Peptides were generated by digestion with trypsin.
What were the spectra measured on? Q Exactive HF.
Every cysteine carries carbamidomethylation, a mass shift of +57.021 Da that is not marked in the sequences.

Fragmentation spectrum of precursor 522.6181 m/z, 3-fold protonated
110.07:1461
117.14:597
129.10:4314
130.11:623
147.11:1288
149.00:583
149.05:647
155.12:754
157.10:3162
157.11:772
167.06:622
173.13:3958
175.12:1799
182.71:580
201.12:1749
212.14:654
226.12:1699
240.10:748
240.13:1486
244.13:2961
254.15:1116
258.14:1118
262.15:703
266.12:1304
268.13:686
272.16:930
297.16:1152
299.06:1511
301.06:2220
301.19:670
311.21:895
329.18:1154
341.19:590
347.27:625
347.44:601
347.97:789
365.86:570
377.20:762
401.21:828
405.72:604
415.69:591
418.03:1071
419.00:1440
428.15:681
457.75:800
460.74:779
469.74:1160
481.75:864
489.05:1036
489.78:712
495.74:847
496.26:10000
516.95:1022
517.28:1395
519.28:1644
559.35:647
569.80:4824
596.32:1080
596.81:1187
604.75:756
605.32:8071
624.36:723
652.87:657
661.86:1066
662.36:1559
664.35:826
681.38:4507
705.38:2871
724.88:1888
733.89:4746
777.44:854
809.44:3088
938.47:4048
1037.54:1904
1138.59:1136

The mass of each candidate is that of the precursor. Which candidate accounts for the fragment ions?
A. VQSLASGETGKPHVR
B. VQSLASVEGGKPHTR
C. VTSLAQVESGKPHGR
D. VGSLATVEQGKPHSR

D fits best. Number of matched b and y ions: 4 for A, 4 for B, 3 for C and 19 for D.

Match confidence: 99%
Identified fragments:
ion	m/z
y1	175.12
y2	262.15
y4	496.26
y5	624.36
y6	681.38
y6²⁺	341.19
y7	809.44
y8	938.47
y8²⁺	469.74
y9	1037.54
y9²⁺	519.28
y10	1138.59
y10²⁺	569.80
y11²⁺	605.32
y12²⁺	661.86
y13²⁺	705.38
y14²⁺	733.89
b2	157.10
b3	244.13
y6-NH3	664.35
y8-H2O²⁺	460.74
y11-H2O²⁺	596.32
y11-NH3²⁺	596.81
y14-H2O²⁺	724.88
b3-H2O	226.12
a2	129.10
internal SL-CO	173.13
internal SL	201.12
internal GSL-H2O	240.13
internal SLA-H2O	254.15
internal GSL	258.14
internal SLA	272.16
internal GSLA	329.18
internal ATVE	401.21
Imm-H	110.07
a2 13C	130.11